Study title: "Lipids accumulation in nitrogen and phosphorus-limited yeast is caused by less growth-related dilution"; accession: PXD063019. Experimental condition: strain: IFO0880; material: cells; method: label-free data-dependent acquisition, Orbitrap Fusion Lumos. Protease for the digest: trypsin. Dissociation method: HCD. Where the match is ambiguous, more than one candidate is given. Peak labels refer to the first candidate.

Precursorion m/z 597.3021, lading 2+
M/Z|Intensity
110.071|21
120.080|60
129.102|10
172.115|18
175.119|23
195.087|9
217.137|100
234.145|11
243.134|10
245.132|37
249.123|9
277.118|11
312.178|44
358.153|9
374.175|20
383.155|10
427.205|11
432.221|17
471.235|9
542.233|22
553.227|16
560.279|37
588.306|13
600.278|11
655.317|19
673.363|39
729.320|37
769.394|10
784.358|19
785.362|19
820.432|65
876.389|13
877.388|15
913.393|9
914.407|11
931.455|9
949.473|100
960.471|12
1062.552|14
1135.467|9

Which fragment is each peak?
175.119 -> y1, 432.221 -> y3, 560.279 -> y4, 673.363 -> y5, 820.432 -> y6, 949.473 -> y7, 1062.552 -> y8, 245.132 -> b2, 374.175 -> b3, 931.455 -> y7-18, 217.137 -> a2, 243.134 -> int(LE), 249.123 -> int(EF-28), 277.118 -> int(EF), 120.080 -> imm. F

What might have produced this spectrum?
MLEFLQQER
Reliability: confident
Probably co-isolated: HGYIEEFEEIDDHR [z=3] - 195.087 -> b2, 312.178 -> y2, 358.153 -> b3, 427.205 -> y3, 471.235 -> b4, 542.233 -> y4, 600.278 -> b5, 655.317 -> y5, 729.320 -> b6, 784.358 -> y6, 876.389 -> b7